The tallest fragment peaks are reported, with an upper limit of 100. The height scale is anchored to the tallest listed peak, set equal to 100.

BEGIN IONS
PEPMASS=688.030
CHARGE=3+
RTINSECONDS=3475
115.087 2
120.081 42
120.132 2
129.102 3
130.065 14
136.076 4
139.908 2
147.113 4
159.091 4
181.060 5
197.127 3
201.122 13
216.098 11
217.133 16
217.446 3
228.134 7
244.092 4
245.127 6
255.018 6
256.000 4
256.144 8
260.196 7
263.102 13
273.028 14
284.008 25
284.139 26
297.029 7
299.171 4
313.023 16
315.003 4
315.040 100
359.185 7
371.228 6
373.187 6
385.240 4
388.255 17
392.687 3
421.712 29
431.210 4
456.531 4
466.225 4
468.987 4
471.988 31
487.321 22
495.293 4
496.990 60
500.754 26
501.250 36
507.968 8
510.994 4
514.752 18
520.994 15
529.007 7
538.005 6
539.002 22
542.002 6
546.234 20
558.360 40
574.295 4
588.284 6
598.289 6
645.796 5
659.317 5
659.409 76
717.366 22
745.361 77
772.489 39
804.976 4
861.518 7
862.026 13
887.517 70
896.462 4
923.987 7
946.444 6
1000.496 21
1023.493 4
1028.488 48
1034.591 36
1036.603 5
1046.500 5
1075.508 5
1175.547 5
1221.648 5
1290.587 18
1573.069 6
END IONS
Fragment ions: y(1) 147.113 | y(2) 260.196 | y(3) 388.255 | y(4) 487.321 | y(5) 558.360 | y(6) 659.409 | y(7) 772.489 | y(8) 887.517 | y(9) 1034.591 | y(15)++ 923.987 | b(2) 216.098 | b(4) 501.250 | b(5) 598.289 | b(6) 745.361 | b(6)++ 373.187 | b(7)++ 421.712 | b(8) 1028.488 | b(8)++ 514.752 | b(9) 1175.547 | b(9)++ 588.284 | b(10) 1290.587 | b(10)++ 645.796 | y(1)-H2O 129.102 | y(3)-NH3 371.228 | a(6) 717.366 | a(8) 1000.496 | PF-CO internal 217.133 | VQ internal 228.134 | PF internal 245.127 | PW-CO internal 256.144 | FD internal 263.102 | PW internal 284.139 | AVQ internal 299.171 | FPW internal 431.210 | PWFD internal 546.234 | PWFDL internal 659.317 | imm. F 120.081 | imm. W 159.091
Interpretation: SQERPFPWFDLTAVQLK
Estimated probability: 99%
Monoisotopic mass: 2061.0684 Da; Protein match: NADP-dependent oxidoreductase domain-containing protein 1 (NOXRED1, Q6NXP6); Protein positions: 299-315; Protein's organism: Homo sapiens; Measured neutral mass: 2061.068 Da

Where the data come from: Organism: Homo sapiens. Fragmentation method: HCD.